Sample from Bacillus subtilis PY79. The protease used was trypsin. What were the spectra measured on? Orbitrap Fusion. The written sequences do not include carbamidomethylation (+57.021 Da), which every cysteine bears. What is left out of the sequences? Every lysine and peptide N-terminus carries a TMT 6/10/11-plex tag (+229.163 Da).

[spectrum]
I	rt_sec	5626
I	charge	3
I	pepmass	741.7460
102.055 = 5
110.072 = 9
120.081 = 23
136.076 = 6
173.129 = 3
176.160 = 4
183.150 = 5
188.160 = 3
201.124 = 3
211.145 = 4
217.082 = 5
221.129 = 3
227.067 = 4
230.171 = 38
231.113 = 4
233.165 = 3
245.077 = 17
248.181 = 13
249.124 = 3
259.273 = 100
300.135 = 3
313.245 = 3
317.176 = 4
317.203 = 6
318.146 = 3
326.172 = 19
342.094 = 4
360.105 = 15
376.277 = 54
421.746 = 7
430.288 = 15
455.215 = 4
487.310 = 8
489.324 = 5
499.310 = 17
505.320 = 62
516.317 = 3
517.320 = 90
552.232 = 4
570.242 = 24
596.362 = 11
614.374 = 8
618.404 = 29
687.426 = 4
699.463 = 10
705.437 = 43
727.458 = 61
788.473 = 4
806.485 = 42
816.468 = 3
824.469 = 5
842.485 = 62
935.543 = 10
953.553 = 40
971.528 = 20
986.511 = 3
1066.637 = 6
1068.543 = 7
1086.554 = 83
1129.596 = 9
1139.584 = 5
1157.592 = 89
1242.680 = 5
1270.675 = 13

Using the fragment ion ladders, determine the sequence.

The precursor ion (m/z 741.7460, charge 3+) has a neutral mass of 2222.216 Da.

The y series is read from the C-terminus and starts from water plus a proton (19.018):
y1 376.277: +357.259 = K(+229.16)
y2 505.320: +129.043 = E
y3 618.404: +113.084 = L/I
y4 705.437: +87.033 = S
y5 806.485: +101.048 = T
y6 953.553: +147.068 = F
y7 1066.637: +113.084 = L/I
Step from the final y ion to the whole peptide (MH+): 1156.59 = a gap of unknown composition

b series, read from the N-terminus, beginning at a proton (1.007):
b1 317.203: +316.196 = S with the terminal +229.16
b2 430.288: +113.085 = L/I
b3 517.320: +87.032 = S
b4 614.374: +97.054 = P
b5 727.458: +113.084 = L/I
b6 842.485: +115.027 = D
b7 971.528: +129.043 = E
b8 1086.554: +115.026 = D
b9 1157.592: +71.038 = A
b10 1270.675: +113.083 = L/I

Answer: the peptide is SLSPLDEDAIFTSLEK, with calculated mass 2222.209 Da. The ladders do not distinguish L from I.

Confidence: 0.99
Annotation:
376.277	y1
505.320	y2
618.404	y3
705.437	y4
806.485	y5
953.553	y6
1066.637	y7
317.203	b1
430.288	b2
517.320	b3
614.374	b4
727.458	b5
842.485	b6
971.528	b7
1086.554	b8
1157.592	b9
1270.675	b10
487.310	y2-H2O
687.426	y4-H2O
788.473	y5-H2O
935.543	y6-H2O
499.310	b3-H2O
596.362	b4-H2O
824.469	b6-H2O
1068.543	b8-H2O
1139.584	b9-H2O
489.324	a3
699.463	a5
1129.596	a9
1242.680	a10
173.129	LS-CO internal
183.150	PL-CO internal
201.124	LS internal
211.145	PL internal
217.082	DE-CO internal
221.129	FT-CO internal
227.067	DE-H2O internal
231.113	FT-H2O internal
245.077	DE internal
249.124	FT internal
326.172	PLD internal
342.094	DED-H2O internal
360.105	DED internal
455.215	PLDE internal
570.242	PLDED internal
102.055	imm. E
120.081	imm. F
230.171	tag ion